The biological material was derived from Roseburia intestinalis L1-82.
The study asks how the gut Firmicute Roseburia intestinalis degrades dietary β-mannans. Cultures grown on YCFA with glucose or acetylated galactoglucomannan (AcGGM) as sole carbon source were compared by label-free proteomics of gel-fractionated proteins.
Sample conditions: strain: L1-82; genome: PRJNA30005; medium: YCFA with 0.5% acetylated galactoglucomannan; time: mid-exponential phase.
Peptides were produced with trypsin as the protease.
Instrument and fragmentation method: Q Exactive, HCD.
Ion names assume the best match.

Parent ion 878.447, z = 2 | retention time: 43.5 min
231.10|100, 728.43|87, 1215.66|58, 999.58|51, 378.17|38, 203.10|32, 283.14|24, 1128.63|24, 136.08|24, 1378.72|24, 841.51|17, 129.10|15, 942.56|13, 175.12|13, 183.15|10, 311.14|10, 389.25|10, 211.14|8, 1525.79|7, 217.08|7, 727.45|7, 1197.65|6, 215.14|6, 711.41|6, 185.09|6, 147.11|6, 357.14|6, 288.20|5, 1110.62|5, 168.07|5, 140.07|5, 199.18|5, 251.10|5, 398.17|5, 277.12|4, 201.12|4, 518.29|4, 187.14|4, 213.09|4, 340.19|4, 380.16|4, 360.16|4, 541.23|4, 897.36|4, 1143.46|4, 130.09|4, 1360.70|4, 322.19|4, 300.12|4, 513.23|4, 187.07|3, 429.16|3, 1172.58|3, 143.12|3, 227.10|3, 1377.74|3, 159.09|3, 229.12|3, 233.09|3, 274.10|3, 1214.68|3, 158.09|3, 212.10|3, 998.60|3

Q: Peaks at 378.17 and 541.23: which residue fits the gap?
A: Observed 163.06, residue mass 163.06, matched to tyrosine (Y).

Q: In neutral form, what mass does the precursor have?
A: Multiplying (m/z − 1.00728) by 2 gives a neutral mass of 1754.879 Da.

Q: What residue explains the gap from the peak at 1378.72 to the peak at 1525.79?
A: The gap is 147.07, which matches phenylalanine (F), residue mass 147.07.

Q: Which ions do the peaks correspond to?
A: 231.10 = b2; 728.43 = y6; 1215.66 = y11; 999.58 = y9; 378.17 = b3; 203.10 = a2; 283.14 = FY-CO internal; 1128.63 = y10; 136.08 = Imm-Y; 1378.72 = y12; 841.51 = y7; 942.56 = y8; 175.12 = y1; 183.15 = IP-CO internal; 311.14 = FY internal; 389.25 = y3; 211.14 = IP internal; 1525.79 = y13; 217.08 = SE internal; 1197.65 = y11-H2O; 215.14 = TI internal; 711.41 = y6-NH3; 288.20 = y2; 1110.62 = y10-H2O; 251.10 = YS internal; 398.17 = FYS internal; 277.12 = EF internal; 518.29 = y4; 187.14 = TI-CO internal; 213.09 = b2-H2O; 340.19 = PLQ[Deamidated] internal; 380.16 = FYS-H2O internal; 360.16 = b3-H2O; 541.23 = b4; 897.36 = b8-H2O; 1360.70 = y12-H2O; 513.23 = a4; 187.07 = EG internal; 233.09 = YS-H2O internal; 274.10 = SEG internal; 158.09 = y1-NH3

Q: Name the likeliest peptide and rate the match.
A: TEFYSEGTIPLQ[Deamidated]TLR
Estimated confidence: almost certain, 99%

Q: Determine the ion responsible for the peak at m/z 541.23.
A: m/z 541.23 = b4; the first 4 residues (TEFY), charge 1+.

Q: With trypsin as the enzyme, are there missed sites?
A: There are none.

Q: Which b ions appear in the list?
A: b2, b3 and b4.